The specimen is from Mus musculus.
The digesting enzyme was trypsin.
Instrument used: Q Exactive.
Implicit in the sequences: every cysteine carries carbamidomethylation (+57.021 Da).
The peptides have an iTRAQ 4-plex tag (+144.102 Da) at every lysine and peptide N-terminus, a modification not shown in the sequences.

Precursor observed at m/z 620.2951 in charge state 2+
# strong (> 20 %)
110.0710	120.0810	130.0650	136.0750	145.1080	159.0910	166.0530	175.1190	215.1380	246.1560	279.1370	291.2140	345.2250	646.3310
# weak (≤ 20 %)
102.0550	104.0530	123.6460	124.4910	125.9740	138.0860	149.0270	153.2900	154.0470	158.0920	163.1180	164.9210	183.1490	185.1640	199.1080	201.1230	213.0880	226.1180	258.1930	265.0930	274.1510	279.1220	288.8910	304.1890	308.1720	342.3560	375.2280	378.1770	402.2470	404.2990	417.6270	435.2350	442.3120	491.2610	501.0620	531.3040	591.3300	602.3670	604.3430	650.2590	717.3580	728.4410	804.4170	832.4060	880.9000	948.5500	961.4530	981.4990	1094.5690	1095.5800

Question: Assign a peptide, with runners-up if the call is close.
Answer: TVWDWELM(ox)
Estimated probability: 99%
Close rivals: none

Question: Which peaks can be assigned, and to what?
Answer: {"y1": 166.0530, "b4": 646.3310, "imm. W": 159.0910, "y2": 279.1370, "b2": 345.2250, "whole tag": 145.1080, "y2-CH4SO": 215.1380, "b1": 246.1560, "b3": 531.3040, "b5": 832.4060, "imm. E": 102.0550, "b6": 961.4530, "a5": 804.4170, "imm. M": 104.0530}

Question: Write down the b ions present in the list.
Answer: b1, b2, b3, b4, b5 and b6.

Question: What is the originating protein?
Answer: Endoplasmin (Hsp90b1, P08113), residues 329 to 336.

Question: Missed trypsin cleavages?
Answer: There are none.

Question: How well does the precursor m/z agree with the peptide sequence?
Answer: Against the calculated m/z of 620.2954, the error is -0.6 ppm.